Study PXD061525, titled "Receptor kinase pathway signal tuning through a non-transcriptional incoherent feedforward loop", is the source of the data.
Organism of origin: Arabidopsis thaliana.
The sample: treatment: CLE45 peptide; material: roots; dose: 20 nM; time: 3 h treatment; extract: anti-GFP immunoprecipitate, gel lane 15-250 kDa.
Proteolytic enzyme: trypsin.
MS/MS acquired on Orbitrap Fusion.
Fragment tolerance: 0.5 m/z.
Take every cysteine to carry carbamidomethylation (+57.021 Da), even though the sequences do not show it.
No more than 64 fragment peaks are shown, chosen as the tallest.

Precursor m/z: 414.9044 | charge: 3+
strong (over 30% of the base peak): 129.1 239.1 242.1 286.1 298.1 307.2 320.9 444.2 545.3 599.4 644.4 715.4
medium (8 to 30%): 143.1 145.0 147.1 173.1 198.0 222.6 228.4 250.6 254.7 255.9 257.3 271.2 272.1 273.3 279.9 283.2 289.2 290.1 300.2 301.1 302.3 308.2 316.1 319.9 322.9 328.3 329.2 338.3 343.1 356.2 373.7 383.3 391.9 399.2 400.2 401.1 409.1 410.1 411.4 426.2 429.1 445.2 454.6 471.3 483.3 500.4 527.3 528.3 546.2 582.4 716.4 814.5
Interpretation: KKTAVAVTHCK
Confidence in the match: 99%
Matched intensity: 47%
Cleavages seen: 8 of 10
Observed mass: 1241.691 Da
Ions assigned: b2^2 or y1-H2O 129.1, y1 147.1, y6^3 or b2-H2O 239.1, b2 257.3, y2-H2O 289.2, b6^2 300.2, y2 307.2, y5^2 322.9, p-H2O^3 409.1, y3-H2O 426.2, y3 444.2, y3 13C 445.2, y4-H2O 527.3, b5 or y4-NH3 528.3, y4 545.3, y4 13C 546.2, b6 599.4, y5 644.4, y6 715.4, y6 13C 716.4, y7 814.5